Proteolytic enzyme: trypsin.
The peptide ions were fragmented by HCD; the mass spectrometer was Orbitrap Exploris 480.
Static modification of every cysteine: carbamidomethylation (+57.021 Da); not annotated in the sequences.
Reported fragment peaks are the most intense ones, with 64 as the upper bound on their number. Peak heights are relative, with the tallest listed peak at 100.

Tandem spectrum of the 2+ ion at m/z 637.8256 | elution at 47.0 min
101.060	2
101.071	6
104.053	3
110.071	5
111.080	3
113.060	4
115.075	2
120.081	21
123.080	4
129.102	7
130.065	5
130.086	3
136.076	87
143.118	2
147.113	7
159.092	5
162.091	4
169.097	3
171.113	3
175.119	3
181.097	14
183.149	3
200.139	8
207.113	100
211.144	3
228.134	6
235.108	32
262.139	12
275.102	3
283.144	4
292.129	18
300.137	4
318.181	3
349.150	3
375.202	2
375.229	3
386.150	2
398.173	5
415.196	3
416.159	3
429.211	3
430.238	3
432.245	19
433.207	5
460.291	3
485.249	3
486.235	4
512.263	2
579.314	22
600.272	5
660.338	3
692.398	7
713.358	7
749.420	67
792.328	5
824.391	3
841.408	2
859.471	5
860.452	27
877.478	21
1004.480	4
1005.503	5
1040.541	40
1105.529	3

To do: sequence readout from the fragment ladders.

The neutral mass of the precursor (m/z 637.8256, 2+) is 1273.637 Da.

y-ion series, C-terminus onward, starting at 19.018 (water plus a proton):
y1 147.113: +128.095 = K
y2 262.139: +115.026 = D
y4 432.245: +170.106 = possibly A + V, or G + L/I (order not shown)
y5 579.314: +147.069 = F
y6 692.398: +113.084 = L/I
y7 749.420: +57.022 = G
y8 877.478: +128.058 = Q
y9 1040.541: +163.063 = Y
What remains between the final y ion and the whole peptide (MH+)? 234.10 = possibly A + Y, or F + S, or H + P (order not shown)

b series, N-terminal residue first, counted from a proton (1.007):
b2 235.108: +234.101 = possibly A + Y, or F + S, or H + P (order not shown)
b3 398.173: +163.065 = Y

From these steps alone: {234.101}YQGLF{170.106}DK. L stands for leucine or isoleucine, which have the same mass.

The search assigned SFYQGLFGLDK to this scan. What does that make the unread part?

SF weighs 234.100, for the gap of 234.101.
GL weighs 170.106, for the gap of 170.106.
Peptide mass: 1273.634 Da (calculated).

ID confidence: 99%
Assigned peaks: imm Q = 101.07 | imm F = 120.08 | y(1)-H2O = 129.10 | y(1)-NH3 = 130.09 | imm Y = 136.08 | int(GL-CO) = 143.12 | y(1) = 147.11 | int(GL) = 171.11 | a(2) = 207.11 | b(2) = 235.11 | y(2) = 262.14 | int(YQ) = 292.13 | int(GLF) = 318.18 | int(YQG) = 349.15 | int(GLFG) = 375.20 | b(3) = 398.17 | y(8)-H2O²⁺ = 430.24 | y(4) = 432.25 | int(FGLD) = 433.21 | y(9)-NH3²⁺ = 512.26 | y(5) = 579.31 | y(6) = 692.40 | y(7) = 749.42 | y(8)-H2O = 859.47 | y(8)-NH3 = 860.45 | y(8) = 877.48 | y(9) = 1040.54